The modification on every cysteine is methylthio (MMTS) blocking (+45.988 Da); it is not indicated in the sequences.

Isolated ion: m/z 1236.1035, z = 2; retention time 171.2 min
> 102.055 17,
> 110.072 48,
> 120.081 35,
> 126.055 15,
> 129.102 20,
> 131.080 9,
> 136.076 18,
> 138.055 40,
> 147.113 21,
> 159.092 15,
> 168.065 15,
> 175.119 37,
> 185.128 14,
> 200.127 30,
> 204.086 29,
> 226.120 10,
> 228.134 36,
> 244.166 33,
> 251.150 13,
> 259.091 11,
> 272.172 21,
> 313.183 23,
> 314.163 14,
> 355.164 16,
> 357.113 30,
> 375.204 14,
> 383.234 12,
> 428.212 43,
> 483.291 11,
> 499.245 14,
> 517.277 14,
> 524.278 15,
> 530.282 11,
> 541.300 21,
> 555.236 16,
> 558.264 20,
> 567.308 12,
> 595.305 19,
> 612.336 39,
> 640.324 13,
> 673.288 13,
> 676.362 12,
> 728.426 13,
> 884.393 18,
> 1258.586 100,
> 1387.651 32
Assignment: NLEALALDMLEPEQAEDLTMPK
Confidence: 0.90
Runners-up: nothing close
Modified residues: none
Molecular formula: C106H175N25O38S2
Calculated monoisotopic mass: 2470.1971 Da
Cleavages seen: 9 of 21
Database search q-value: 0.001
From protein: X-ray repair cross-complementing protein 5 (XRCC6, O93257)
Residues: 511-532
Neutral mass: 2470.192 Da
Labelled peaks: y1+ = 147.113, y2+ = 244.166, y3+ = 375.204, y11+ = 1258.586, y12+ = 1387.651, b2+ = 228.134, b4+ = 428.212, b5+ = 541.300, b6+ = 612.336, y1-H2O+ = 129.102, b5-NH3+ = 524.278, b6-NH3+ = 595.305, E immonium = 102.055

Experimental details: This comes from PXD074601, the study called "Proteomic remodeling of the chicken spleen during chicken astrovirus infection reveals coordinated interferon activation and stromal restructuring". The sample derives from Gallus gallus. Proteolysis was carried out with trypsin. Analysis was carried out on Q Exactive.